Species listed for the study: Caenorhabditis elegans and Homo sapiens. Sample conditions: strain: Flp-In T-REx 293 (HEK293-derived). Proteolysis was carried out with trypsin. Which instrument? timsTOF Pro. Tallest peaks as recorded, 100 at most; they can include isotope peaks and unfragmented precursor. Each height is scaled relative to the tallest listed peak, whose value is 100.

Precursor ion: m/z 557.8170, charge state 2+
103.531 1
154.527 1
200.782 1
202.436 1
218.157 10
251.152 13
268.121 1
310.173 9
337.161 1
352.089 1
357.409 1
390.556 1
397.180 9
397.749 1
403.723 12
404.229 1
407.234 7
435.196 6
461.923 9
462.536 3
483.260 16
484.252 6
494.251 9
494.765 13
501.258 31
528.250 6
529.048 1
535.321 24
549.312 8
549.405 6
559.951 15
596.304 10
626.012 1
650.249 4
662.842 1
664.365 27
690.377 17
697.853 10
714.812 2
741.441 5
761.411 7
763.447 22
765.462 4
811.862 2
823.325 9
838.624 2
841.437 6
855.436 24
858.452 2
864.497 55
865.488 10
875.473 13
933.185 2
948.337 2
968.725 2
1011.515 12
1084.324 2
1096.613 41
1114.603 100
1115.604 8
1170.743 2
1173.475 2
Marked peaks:
251.152  b2
310.173  y2
407.234  y3
535.321  y4
549.312  p-NH3++
664.365  y5
763.447  y6
864.497  y7
Match: IHTVEKPYK [near certain]
Mods: none
Formula: C52H83N13O14
Theoretical neutral mass: 1113.6182 Da
Mass error: +1.1 ppm
Precursor neutral mass: 1113.619 Da